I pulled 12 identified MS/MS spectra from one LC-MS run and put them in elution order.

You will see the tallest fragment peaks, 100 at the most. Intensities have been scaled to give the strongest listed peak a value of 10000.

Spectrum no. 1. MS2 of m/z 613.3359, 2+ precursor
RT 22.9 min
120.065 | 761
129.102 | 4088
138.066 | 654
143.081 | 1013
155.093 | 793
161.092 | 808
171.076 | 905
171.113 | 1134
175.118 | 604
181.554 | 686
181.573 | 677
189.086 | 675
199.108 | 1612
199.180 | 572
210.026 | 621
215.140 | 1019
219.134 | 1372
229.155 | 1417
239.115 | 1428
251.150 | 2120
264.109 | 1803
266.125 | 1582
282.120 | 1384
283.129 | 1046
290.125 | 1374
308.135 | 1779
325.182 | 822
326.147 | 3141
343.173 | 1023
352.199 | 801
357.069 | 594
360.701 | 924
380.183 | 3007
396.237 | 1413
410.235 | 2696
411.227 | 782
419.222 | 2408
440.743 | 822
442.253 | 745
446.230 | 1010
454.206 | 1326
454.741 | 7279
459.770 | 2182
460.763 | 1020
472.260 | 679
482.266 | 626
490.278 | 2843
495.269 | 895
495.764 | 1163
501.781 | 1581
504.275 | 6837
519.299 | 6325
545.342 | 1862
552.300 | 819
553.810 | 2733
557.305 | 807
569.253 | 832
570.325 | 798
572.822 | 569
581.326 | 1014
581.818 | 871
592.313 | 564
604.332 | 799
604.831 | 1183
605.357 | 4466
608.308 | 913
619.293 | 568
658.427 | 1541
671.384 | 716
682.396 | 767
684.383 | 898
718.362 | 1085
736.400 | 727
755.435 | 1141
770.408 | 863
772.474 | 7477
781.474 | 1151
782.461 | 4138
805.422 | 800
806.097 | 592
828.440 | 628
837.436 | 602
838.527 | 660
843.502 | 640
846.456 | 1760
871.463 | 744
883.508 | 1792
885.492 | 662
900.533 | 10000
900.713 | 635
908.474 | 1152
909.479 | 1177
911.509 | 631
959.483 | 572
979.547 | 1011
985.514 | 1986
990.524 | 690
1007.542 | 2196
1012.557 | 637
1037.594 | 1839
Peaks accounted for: {"120.065": "y1+", "219.134": "y2+", "545.342": "y5+", "658.427": "y6+", "772.474": "y7+", "900.533": "y8+", "1037.594": "y9+", "519.299": "y9++", "189.086": "b2+", "326.147": "b3+", "454.206": "b4+", "837.436": "b7+", "419.222": "b7++", "908.474": "b8+", "454.741": "b8++", "1007.542": "b9+", "504.275": "b9++", "553.810": "b10++", "883.508": "y8-NH3+", "442.253": "y8-NH3++", "171.076": "b2-H2O+", "308.135": "b3-H2O+", "446.230": "b8-NH3++", "990.524": "b9-NH3+", "495.269": "b9-H2O++", "495.764": "b9-NH3++", "161.092": "a2+", "979.547": "a9+", "604.332": "parent-H2O++", "604.831": "parent-NH3++", "171.113": "internal-AV", "239.115": "internal-TH", "266.125": "internal-HQ", "909.479": "b8+ isotope"}
Best candidate: STHQNIRAVVT (very strong)
PTMs: none; Elemental formula: C51H88N18O17; Intensity explained: 50%; Bond coverage: 9 of 10

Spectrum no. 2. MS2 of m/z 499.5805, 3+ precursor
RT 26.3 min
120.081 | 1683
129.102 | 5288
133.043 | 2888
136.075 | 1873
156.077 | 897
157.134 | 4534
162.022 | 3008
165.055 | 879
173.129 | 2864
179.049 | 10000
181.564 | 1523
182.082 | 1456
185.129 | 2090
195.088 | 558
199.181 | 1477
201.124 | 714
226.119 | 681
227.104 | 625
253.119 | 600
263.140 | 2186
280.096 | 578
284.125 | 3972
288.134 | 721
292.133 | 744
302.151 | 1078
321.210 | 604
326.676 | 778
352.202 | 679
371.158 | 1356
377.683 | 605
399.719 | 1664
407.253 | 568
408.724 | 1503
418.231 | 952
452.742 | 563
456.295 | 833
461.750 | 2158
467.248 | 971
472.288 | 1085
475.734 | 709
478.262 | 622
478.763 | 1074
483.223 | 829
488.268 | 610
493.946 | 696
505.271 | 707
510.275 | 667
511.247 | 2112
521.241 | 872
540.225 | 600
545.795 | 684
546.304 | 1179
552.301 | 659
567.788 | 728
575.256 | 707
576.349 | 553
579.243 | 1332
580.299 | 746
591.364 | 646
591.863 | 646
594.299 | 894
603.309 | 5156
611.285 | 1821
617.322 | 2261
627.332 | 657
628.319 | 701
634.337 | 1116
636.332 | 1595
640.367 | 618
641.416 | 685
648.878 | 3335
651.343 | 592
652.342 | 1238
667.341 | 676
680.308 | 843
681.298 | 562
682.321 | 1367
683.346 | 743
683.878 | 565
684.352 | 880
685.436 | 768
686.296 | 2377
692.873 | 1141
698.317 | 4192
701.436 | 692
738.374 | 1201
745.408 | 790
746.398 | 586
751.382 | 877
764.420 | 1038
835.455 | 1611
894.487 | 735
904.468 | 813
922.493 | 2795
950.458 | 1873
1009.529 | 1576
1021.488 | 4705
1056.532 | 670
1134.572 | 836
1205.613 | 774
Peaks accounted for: {"179.049": "y1+", "292.133": "y2+", "575.256": "y5+", "185.129": "b2+", "764.420": "b8+", "835.455": "b9+", "418.231": "b9++", "922.493": "b10+", "461.750": "b10++", "510.275": "b11++", "545.795": "b12++", "1205.613": "b13+", "603.309": "b13++", "352.202": "b5-H2O+", "746.398": "b8-H2O+", "904.468": "b10-H2O+", "452.742": "b10-H2O++", "594.299": "b13-H2O++", "651.343": "b14-NH3++", "157.134": "a2+", "284.125": "internal-PAD", "371.158": "internal-SPAD", "133.043": "imm(C(cam))"}
Best candidate: AIAGGRTHASPADLC[Carbamidomethyl] (very strong)
PTMs: carbamidomethylation on C15; Elemental formula: C61H101N21O21S; Intensity explained: 33%; Bond coverage: 8 of 14

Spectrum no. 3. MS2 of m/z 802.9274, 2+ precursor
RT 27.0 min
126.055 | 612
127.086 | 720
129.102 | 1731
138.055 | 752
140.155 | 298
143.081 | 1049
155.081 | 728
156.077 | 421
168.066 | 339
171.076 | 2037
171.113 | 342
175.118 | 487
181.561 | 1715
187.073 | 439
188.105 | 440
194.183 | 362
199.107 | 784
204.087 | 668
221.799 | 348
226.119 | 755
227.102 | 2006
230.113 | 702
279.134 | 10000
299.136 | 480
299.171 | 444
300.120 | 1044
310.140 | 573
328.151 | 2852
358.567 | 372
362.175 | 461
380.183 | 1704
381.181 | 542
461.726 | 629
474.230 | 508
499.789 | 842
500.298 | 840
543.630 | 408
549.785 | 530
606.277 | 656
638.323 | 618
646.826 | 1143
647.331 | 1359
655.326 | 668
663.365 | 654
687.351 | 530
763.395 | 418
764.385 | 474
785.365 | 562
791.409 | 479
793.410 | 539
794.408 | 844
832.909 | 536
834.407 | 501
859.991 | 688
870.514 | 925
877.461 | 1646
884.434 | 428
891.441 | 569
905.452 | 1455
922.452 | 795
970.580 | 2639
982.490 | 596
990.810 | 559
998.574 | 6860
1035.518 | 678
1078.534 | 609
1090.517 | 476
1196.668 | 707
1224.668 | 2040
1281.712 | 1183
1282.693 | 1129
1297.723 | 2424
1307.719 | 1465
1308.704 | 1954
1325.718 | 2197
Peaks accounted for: {"279.134": "y2+", "380.183": "y3+", "606.277": "y5+", "870.514": "b9+", "998.574": "b10+", "499.789": "b10++", "1224.668": "b12+", "1325.718": "b13+", "663.365": "b13++", "362.175": "y3-H2O+", "970.580": "a10+", "1196.668": "a12+", "1297.723": "a13+", "310.140": "internal-PET-H2O", "328.151": "internal-PET"}
Best candidate: KLVRTGGSAQPETPY picked at isotope +1 (strong)
PTMs: none; Elemental formula: C70H114N20O23; Intensity explained: 43%; Bond coverage: 4 of 14

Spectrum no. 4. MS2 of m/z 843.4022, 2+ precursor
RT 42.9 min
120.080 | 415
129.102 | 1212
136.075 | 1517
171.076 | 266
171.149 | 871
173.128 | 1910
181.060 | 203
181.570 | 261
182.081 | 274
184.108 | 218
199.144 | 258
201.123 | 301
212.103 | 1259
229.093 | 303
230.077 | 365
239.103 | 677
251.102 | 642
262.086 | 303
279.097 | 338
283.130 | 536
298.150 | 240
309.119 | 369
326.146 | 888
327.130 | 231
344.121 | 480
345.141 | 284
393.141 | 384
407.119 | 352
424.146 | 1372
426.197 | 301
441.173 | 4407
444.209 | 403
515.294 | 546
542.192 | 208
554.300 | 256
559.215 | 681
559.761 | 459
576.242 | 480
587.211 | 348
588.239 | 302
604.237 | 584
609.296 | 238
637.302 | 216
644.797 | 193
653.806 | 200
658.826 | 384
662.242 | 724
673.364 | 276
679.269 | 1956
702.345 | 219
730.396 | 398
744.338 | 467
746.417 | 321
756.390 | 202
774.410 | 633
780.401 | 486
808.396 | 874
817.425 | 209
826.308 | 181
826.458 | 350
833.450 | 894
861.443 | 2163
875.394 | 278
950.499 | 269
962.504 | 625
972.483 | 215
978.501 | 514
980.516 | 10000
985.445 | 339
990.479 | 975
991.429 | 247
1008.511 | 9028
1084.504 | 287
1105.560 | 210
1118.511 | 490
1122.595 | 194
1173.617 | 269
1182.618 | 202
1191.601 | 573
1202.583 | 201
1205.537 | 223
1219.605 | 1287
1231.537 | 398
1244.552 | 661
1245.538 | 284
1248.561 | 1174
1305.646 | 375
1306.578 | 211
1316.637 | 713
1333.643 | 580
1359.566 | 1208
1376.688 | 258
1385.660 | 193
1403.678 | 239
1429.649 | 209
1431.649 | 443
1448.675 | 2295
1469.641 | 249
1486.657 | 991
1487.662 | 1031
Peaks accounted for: {"182.081": "y1+", "283.130": "y2+", "985.445": "y8+", "1084.504": "y9+", "1244.552": "y10+", "1359.566": "y11+", "1487.662": "y12+", "744.338": "y12++", "199.144": "b2+", "1316.637": "b11+", "658.826": "b11++", "1403.678": "b12+", "702.345": "b12++", "1469.641": "y12-H2O+", "1385.660": "b12-H2O+", "171.149": "a2+", "136.075": "imm(Y)"}
Best candidate: VVKDC[Carbamidomethyl]VRAC[Carbamidomethyl]LDSTY (strong)
PTMs: carbamidomethylation on C5 and carbamidomethylation on C9; Elemental formula: C70H116N20O24S2; Intensity explained: 13%; Bond coverage: 8 of 13

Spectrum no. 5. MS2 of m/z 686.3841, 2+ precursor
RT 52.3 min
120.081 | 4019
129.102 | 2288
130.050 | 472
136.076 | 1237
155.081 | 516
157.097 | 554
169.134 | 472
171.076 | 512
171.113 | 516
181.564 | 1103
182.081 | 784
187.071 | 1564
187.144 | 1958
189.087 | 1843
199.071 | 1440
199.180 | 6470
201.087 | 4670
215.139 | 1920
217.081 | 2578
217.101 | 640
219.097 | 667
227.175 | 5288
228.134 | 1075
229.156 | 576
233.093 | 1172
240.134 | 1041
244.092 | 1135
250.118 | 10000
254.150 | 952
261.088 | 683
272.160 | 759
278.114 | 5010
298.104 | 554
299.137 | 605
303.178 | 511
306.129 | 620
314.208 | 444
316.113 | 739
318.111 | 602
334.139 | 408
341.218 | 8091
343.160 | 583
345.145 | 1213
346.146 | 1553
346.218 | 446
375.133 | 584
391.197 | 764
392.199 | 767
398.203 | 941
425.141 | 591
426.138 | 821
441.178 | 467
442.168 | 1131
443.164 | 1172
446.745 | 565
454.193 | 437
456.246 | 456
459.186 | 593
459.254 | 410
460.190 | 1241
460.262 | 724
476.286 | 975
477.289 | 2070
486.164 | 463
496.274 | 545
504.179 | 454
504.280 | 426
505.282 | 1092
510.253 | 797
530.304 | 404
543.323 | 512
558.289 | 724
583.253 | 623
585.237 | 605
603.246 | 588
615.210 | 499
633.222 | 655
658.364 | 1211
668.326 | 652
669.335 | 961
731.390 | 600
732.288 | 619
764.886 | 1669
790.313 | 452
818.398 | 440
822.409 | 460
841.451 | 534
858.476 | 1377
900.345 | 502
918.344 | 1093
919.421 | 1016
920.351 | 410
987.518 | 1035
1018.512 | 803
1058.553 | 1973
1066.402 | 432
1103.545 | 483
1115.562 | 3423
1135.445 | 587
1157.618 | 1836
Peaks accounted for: {"303.178": "y2+", "530.304": "y4+", "658.364": "y5+", "858.476": "y7+", "987.518": "y8+", "1058.553": "y9+", "1157.618": "y10+", "215.139": "b2+", "314.208": "b3+", "130.050": "y1-NH3+", "841.451": "y7-NH3+", "496.274": "b5-H2O+", "187.144": "a2+"}
Best candidate: TIVAESLQQVRQ (strong)
PTMs: none; Elemental formula: C58H102N18O20; Intensity explained: 11%; Bond coverage: 7 of 11

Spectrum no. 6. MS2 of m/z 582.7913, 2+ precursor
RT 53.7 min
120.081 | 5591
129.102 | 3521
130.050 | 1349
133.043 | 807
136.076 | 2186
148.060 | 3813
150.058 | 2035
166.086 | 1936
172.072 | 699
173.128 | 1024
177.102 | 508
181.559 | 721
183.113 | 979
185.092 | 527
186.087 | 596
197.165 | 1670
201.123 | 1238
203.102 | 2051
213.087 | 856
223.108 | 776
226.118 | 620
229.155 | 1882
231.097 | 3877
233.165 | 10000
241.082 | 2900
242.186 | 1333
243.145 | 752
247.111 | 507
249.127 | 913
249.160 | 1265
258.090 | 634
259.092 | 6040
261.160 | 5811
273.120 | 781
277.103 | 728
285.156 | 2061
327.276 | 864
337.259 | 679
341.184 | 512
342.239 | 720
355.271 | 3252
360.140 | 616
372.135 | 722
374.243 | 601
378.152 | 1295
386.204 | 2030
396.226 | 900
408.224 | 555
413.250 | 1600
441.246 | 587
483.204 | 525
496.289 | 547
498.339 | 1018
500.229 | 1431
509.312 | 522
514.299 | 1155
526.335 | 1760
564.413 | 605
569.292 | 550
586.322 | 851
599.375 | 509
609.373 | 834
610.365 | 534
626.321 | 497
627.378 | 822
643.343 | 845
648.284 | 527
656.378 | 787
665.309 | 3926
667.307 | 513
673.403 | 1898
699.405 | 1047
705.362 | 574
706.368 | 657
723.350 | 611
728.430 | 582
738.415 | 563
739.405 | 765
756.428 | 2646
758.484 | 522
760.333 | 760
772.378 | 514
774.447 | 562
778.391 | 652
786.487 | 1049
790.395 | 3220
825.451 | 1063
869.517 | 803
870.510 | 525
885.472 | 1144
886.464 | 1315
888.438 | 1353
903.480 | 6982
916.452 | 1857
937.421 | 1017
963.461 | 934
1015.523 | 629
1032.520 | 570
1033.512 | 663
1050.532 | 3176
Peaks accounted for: {"150.058": "y1+", "249.127": "y2+", "242.186": "b2+", "586.322": "b5+", "699.405": "b6+", "756.428": "b7+", "916.452": "b8+", "1015.523": "b9+", "569.292": "b5-NH3+", "738.415": "b7-H2O+", "739.405": "b7-NH3+", "728.430": "a7+", "133.043": "imm(C(cam))"}
Best candidate: KITENIGC[Carbamidomethyl]VM (strong)
PTMs: carbamidomethylation on C8; Elemental formula: C48H85N13O16S2; Intensity explained: 10%; Bond coverage: 6 of 9

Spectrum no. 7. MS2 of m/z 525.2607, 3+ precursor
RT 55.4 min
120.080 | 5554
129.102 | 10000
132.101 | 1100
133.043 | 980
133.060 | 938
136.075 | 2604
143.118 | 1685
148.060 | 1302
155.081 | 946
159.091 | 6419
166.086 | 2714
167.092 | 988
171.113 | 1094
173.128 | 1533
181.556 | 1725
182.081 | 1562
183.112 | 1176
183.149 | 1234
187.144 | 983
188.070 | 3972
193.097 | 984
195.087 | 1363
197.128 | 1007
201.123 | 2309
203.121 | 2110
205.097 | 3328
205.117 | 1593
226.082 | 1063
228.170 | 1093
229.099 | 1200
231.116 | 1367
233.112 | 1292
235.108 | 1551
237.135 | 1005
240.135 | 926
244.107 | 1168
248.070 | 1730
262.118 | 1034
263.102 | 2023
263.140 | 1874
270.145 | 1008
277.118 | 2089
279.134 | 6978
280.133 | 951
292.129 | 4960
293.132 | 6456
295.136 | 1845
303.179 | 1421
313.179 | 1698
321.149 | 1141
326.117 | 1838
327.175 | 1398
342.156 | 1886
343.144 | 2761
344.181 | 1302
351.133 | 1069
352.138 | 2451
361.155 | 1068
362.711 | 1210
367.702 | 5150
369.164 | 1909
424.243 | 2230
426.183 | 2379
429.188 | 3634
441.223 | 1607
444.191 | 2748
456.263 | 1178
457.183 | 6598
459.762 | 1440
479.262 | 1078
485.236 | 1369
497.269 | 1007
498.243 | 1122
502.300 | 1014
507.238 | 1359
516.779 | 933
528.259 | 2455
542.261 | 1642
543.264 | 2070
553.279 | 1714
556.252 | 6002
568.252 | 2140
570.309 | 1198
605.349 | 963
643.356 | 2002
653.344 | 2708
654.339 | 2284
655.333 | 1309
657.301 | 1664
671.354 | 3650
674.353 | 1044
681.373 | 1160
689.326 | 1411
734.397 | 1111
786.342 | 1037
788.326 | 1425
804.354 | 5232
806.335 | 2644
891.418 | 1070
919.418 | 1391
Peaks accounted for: {"148.060": "y1+", "485.236": "y4+", "542.261": "y5+", "689.326": "y6+", "804.354": "y7+", "228.170": "b2+", "456.263": "b4+", "570.309": "b5+", "671.354": "b6+", "786.342": "y7-H2O+", "553.279": "b5-NH3+", "653.344": "b6-H2O+", "327.175": "b6-H2O++", "643.356": "a6+", "120.080": "imm(F)"}
Best candidate: KVPMNTVDFGHVTE (very strong)
PTMs: none; Elemental formula: C69H108N18O22S; Intensity explained: 16%; Bond coverage: 9 of 13

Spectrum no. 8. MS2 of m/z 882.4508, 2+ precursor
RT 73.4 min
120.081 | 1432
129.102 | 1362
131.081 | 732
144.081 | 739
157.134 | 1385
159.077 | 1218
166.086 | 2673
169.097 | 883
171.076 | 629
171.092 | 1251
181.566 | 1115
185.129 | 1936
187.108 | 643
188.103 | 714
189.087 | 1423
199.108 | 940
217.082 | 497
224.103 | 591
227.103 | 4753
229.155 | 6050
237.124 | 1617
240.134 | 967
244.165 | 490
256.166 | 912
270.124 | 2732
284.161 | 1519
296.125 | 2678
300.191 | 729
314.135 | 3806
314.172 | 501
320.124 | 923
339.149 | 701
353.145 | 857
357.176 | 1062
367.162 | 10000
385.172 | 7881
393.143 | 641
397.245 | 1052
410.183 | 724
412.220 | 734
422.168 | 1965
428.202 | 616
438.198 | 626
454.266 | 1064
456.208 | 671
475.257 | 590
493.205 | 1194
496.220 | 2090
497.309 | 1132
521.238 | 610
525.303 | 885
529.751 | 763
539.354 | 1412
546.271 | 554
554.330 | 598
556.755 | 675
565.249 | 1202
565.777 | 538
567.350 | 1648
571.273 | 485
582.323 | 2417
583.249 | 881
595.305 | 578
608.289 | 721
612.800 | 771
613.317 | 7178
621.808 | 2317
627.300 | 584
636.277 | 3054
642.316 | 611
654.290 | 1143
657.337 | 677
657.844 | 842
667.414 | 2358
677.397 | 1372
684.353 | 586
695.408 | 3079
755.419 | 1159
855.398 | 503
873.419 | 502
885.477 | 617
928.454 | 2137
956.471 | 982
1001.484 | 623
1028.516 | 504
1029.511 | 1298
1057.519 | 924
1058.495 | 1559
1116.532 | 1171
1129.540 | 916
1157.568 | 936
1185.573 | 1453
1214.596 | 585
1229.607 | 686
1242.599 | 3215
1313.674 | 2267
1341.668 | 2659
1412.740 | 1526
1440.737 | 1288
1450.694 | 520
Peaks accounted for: {"166.086": "y1+", "237.124": "y2+", "185.129": "b2+", "314.172": "b3+", "642.316": "b6+", "755.419": "b7+", "956.471": "b9+", "1057.519": "b10+", "1185.573": "b11+", "1242.599": "b12+", "621.808": "b12++", "1341.668": "b13+", "1440.737": "b14+", "612.800": "b12-H2O++", "157.134": "a2+", "1313.674": "a13+", "1412.740": "a14+", "120.081": "imm(F)"}
Best candidate: LAEN[Deamidated]GRLSNTQGVVSAF (strong)
PTMs: deamidation on N4; Elemental formula: C75H122N22O27; Intensity explained: 19%; Bond coverage: 12 of 16

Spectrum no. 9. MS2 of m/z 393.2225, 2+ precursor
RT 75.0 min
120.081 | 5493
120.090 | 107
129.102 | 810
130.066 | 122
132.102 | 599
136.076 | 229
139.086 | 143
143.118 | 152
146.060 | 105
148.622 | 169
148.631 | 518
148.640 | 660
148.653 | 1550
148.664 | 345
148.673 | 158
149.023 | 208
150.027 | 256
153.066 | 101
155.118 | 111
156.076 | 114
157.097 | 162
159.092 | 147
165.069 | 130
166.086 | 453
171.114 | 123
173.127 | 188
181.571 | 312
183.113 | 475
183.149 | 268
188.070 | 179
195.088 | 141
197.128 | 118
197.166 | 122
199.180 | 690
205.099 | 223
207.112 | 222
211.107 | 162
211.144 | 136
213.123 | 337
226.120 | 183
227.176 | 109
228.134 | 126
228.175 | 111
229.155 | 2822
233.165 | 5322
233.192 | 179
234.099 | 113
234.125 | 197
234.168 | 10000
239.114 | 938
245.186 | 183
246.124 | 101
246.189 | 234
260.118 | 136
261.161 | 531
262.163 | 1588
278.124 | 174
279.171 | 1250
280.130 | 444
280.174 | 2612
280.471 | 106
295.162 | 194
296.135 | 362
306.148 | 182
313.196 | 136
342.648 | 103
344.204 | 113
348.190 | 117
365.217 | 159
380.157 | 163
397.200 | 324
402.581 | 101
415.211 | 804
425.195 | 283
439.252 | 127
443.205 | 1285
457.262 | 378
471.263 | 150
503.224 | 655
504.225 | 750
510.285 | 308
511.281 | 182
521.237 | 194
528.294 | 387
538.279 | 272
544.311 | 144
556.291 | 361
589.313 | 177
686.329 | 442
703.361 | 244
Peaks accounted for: {"132.102": "y1+", "229.155": "y2+", "239.114": "b2+", "296.135": "b3+", "443.205": "b4+", "556.291": "b5+", "211.144": "y2-H2O+", "278.124": "b3-H2O+", "425.195": "b4-H2O+", "538.279": "b5-H2O+", "415.211": "a4+", "528.294": "a5+", "120.081": "imm(F)"}
Best candidate: HTGFIPL picked at isotope +1 (very strong)
PTMs: none; Elemental formula: C38H57N9O9; Intensity explained: 26%; Bond coverage: 5 of 6

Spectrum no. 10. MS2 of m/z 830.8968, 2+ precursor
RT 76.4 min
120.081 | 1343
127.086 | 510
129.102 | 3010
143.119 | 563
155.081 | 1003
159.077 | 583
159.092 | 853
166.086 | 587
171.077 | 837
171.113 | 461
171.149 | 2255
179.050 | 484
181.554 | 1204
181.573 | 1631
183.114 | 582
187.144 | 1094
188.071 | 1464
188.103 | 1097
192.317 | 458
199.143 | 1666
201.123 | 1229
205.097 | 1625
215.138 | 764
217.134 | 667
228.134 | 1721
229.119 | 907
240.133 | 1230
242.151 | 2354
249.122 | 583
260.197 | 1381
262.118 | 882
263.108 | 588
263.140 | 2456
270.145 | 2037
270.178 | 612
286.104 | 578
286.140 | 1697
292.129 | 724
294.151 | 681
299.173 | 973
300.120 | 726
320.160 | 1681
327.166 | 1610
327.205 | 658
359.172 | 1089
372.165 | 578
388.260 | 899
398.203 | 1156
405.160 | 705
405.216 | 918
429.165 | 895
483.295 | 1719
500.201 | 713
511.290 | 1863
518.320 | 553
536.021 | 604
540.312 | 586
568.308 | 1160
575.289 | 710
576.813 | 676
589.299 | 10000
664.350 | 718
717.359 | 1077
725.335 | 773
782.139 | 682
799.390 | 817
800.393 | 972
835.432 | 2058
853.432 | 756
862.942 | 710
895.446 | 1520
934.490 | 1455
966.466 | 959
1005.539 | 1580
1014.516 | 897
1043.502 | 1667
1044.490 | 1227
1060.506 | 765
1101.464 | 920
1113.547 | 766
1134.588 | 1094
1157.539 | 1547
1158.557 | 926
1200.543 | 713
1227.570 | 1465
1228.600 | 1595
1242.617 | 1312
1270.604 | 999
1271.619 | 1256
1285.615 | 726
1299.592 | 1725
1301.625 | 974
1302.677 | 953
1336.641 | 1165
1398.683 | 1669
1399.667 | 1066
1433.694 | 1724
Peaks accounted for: {"205.097": "y1+", "262.118": "y2+", "1227.570": "y10+", "229.119": "b2+", "286.140": "b3+", "800.393": "b7+", "1043.502": "b9+", "1157.539": "b10+", "1270.604": "b11+", "1398.683": "b12+", "372.165": "y3-H2O+", "201.123": "a2+", "1242.617": "a11+", "120.081": "imm(F)", "159.092": "imm(W)"}
Best candidate: IDGFPRNQDNLQGW picked at isotope +1 (strong)
PTMs: none; Elemental formula: C73H106N22O23; Intensity explained: 16%; Bond coverage: 9 of 13

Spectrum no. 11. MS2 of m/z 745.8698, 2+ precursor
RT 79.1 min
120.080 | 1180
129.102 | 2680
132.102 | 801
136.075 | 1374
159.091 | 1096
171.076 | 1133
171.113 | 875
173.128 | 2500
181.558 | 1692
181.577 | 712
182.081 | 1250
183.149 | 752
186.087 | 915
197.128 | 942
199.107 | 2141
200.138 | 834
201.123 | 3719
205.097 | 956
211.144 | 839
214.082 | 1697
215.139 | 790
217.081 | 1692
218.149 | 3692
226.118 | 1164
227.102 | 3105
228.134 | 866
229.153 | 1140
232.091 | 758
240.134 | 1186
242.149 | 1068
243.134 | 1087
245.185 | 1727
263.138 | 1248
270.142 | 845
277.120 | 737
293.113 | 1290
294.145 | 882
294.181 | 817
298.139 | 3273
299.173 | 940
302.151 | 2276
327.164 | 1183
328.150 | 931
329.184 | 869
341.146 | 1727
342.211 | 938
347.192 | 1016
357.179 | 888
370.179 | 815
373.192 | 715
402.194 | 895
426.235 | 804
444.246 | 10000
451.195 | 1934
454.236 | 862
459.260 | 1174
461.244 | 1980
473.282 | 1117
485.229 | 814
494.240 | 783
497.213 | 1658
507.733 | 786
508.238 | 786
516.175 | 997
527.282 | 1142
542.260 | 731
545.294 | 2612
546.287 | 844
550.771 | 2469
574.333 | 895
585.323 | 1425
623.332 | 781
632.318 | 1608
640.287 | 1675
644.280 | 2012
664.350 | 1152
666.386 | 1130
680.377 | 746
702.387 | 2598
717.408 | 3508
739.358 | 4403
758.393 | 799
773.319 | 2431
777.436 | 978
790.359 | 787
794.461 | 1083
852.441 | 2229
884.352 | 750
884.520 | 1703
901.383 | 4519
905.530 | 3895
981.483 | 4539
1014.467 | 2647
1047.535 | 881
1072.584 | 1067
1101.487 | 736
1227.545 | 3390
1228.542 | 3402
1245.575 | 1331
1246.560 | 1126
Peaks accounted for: {"132.102": "y1+", "245.185": "y2+", "717.408": "y7+", "232.091": "b3+", "497.213": "b5+", "644.280": "b6+", "773.319": "b7+", "901.383": "b8+", "451.195": "b8++", "1014.467": "b9+", "507.733": "b9++", "1101.487": "b10+", "214.082": "b3-H2O+", "884.352": "b8-NH3+", "1227.545": "b12-H2O+", "1228.542": "b12-NH3+", "329.184": "internal-QLS", "120.080": "imm(F)", "508.238": "b9++ isotope"}
Best candidate: SGSHQFEQLSGSIL picked at isotope +1 (very strong)
PTMs: none; Elemental formula: C64H100N18O23; Intensity explained: 22%; Bond coverage: 9 of 13

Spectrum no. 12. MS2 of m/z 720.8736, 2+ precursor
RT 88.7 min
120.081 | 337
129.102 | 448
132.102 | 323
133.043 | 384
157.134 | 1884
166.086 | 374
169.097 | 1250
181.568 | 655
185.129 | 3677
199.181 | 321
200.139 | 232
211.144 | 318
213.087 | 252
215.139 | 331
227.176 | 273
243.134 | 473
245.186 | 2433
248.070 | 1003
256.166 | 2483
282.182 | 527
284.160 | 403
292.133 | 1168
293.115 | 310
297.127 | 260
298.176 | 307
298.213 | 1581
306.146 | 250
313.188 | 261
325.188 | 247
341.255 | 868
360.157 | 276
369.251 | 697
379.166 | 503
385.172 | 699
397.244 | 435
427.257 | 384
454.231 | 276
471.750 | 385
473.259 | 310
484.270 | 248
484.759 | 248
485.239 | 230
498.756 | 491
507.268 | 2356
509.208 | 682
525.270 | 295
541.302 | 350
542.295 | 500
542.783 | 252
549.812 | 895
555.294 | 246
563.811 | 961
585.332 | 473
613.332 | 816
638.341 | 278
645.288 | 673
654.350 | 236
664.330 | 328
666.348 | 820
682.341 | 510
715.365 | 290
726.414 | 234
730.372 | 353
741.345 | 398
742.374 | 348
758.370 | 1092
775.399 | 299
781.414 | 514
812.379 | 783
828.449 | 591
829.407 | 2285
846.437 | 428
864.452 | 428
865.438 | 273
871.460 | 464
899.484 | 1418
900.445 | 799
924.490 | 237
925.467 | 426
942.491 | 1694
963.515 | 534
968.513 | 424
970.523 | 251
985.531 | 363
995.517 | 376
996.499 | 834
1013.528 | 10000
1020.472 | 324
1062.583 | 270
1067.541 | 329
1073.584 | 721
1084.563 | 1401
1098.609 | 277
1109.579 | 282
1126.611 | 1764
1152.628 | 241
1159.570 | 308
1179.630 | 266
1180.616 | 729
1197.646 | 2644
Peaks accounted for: {"132.102": "y1+", "292.133": "y2+", "379.166": "y3+", "775.399": "y7+", "1159.570": "y11+", "169.097": "b2+", "282.182": "b3+", "666.348": "b7+", "864.452": "b9+", "963.515": "b10+", "1062.583": "b11+", "846.437": "b9-H2O+", "133.043": "imm(C(cam))"}
Best candidate: PAIPGTEPTVVSC[Carbamidomethyl]L (strong)
PTMs: carbamidomethylation on C13; Elemental formula: C63H105N15O21S; Intensity explained: 10%; Bond coverage: 8 of 13

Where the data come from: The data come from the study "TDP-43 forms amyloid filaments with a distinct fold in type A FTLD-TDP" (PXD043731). The sample is from Homo sapiens. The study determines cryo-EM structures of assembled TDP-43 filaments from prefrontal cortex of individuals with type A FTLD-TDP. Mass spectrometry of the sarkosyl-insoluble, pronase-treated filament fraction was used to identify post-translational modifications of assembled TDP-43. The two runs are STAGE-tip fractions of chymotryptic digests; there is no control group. Proteins were proteolysed with chymotrypsin. Instrument and fragmentation method: Orbitrap Eclipse, HCD.